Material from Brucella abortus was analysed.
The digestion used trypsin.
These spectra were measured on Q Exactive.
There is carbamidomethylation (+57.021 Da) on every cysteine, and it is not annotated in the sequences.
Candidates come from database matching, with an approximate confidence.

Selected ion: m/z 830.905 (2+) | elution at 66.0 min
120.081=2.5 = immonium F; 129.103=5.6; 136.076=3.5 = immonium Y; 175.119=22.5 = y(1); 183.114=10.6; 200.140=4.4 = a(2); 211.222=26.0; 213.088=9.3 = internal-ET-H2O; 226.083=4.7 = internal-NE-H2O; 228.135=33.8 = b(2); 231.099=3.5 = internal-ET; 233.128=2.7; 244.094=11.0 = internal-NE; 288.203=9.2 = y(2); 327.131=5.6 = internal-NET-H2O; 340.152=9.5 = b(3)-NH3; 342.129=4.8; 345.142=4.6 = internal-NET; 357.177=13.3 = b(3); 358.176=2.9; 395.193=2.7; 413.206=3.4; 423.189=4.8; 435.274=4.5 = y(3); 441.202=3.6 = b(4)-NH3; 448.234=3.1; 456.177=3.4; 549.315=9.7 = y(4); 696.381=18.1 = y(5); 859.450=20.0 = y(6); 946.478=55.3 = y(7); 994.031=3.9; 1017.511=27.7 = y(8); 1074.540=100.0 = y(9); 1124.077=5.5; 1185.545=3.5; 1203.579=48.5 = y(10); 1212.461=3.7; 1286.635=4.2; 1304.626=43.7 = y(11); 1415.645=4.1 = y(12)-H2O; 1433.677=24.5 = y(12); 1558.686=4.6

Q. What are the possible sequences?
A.
#1 LNETEGASYFNFLR, probability 0.99

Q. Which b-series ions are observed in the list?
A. b2 and b3.

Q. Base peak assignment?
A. The ion y(9) gives the peak at m/z 1074.540; it corresponds to the last 9 residues (GASYFNFLR), charge 1+.